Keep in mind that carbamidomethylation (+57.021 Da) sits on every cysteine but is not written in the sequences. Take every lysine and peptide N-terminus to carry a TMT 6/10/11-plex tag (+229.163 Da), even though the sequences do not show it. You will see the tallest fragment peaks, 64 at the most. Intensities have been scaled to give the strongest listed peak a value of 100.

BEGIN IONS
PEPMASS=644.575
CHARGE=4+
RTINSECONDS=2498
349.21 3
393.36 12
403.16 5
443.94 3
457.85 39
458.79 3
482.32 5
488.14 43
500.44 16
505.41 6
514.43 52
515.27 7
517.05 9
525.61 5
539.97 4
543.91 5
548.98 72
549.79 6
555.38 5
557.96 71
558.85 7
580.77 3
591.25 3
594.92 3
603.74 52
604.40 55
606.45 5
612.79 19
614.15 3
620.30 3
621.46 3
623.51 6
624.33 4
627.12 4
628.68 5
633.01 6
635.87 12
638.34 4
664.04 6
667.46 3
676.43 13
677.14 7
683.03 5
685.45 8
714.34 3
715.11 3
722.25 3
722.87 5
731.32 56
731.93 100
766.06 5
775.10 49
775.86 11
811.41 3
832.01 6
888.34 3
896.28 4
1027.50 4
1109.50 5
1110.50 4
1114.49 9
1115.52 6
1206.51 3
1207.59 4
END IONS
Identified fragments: 349.21 [y3], 393.36 [b5^2], 457.85 [b6^2], 488.14 [y15^3], 514.43 [b7^2], 517.05 [y16^3], 555.38 [y11^2], 557.96 [b8^2], 603.74 [y12^2], 638.34 [b4], 676.43 [b11-H2O^2], 683.03 [y14^2], 685.45 [b11^2], 714.34 [y6], 731.32 [y15^2], 775.10 [y16^2], 811.41 [y7], 1027.50 [b7], 1109.50 [y11], 1110.50 [y11 iso1], 1114.49 [b8], 1115.52 [b8 iso1], 1206.51 [y12]
Call: AHSLM[Oxidation]ELSPSAPPGGSPHLDSSR, probability 99%
Modified residues: oxidation on M5
Monoisotopic mass: 2574.2699 Da
Matched intensity: 51%
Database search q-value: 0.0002
From protein: Stromal interaction molecule 1 (STIM1, Q13586)
Position in protein: 593-615
Protein's organism: Homo sapiens
Measured neutral mass: 2574.271 Da

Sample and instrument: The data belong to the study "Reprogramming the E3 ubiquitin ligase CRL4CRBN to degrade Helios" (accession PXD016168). The sample is from Homo sapiens. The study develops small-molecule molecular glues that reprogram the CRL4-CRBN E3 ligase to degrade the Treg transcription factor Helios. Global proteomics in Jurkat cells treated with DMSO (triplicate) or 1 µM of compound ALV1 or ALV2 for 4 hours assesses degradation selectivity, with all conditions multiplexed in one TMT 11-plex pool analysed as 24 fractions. Experimental condition: run type: fraction series; strain: Jurkat; material: cells; health: T-cell acute lymphoblastic leukemia cell line; time: 4 hours; tmt channels: vehicle (DMSO) x3, ALV1 1 µM, ALV2 1 µM; fraction: 1. The protease used was trypsin. The instrument in this experiment was Orbitrap Fusion Lumos; ions were fragmented by CID. Fragment m/z values are accurate only to about 0.5.